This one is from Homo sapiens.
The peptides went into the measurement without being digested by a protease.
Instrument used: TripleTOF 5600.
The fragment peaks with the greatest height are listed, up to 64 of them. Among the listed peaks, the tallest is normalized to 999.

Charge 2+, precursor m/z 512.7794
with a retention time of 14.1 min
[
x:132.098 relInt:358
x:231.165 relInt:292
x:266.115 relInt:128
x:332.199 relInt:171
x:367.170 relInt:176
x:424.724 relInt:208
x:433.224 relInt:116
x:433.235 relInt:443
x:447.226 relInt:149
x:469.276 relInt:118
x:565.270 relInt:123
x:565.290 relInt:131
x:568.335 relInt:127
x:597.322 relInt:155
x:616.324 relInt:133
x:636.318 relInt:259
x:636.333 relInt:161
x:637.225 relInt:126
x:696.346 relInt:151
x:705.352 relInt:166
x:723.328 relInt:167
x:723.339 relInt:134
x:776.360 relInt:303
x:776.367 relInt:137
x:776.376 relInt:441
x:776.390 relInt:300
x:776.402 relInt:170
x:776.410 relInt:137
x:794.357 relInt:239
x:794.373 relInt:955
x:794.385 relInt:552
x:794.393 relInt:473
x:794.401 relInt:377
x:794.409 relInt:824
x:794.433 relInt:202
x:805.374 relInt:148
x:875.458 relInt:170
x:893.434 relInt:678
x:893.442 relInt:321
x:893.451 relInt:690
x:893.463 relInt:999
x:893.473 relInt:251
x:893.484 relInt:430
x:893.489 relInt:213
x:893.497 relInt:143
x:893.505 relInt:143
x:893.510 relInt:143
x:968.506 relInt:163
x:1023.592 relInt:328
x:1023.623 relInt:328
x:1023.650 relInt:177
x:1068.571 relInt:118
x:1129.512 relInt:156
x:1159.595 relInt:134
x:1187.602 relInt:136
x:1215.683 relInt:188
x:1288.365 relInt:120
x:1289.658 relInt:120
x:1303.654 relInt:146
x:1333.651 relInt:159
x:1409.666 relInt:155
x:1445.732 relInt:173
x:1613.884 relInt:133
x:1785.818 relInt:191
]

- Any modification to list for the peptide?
  No, none.

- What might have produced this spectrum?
  GELQHASAVL 99%

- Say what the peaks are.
  132.098: y1 +L; 231.165: y2 +V; 597.322: y6; 565.270: b5; 636.318: b6 +A; 723.339: b7 +S; 794.385: b8 +A; 893.451: b9 +V; 447.226: b9++; 705.352: b7-H2O; 776.367: b8-H2O; 875.458: b9-H2O

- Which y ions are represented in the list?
  y1, y2 and y6.

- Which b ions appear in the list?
  b5, b6, b7, b8 and b9.